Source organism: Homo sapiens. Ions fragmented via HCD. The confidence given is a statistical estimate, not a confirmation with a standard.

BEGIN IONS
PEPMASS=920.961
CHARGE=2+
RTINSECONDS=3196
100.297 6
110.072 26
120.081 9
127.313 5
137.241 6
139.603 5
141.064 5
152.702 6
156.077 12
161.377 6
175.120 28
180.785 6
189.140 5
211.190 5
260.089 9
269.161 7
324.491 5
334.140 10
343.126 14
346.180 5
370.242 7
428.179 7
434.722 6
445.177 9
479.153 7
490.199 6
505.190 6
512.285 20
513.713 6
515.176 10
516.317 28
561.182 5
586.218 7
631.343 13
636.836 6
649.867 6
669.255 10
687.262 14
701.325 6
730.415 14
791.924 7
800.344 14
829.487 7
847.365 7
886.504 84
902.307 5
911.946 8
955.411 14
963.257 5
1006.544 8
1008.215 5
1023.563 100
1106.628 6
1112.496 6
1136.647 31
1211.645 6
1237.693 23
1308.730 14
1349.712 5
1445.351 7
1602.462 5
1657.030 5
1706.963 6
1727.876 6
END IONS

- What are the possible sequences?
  {"SGDGSEATLHGVVDELVR": "99%"}

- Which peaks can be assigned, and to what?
  imm(H)	110.07
y1	175.12
b3	260.09
y3-NH3	370.24
y9 2+	512.29
b6-H2O	515.18
y4	516.32
b7-H2O	586.22
y5	631.34
b8-H2O	687.26
y6	730.42
b9-H2O	800.34
y7	829.49
y8	886.50
p-H2O 2+	911.95
b10	955.41
y9-NH3	1006.54
y9	1023.56
y10	1136.65
y11	1237.69
y12	1308.73

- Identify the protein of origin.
  Probable cysteine--tRNA ligase, mitochondrial (CARS2, Q9HA77), residues 475 to 492.

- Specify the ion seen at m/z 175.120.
  Identity of m/z 175.120: y1 - the last residue (R), charge 1+.

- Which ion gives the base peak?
  The annotation at m/z 1023.563 is y9, which stands for the last 9 residues (HGVVDELVR), charge 1+.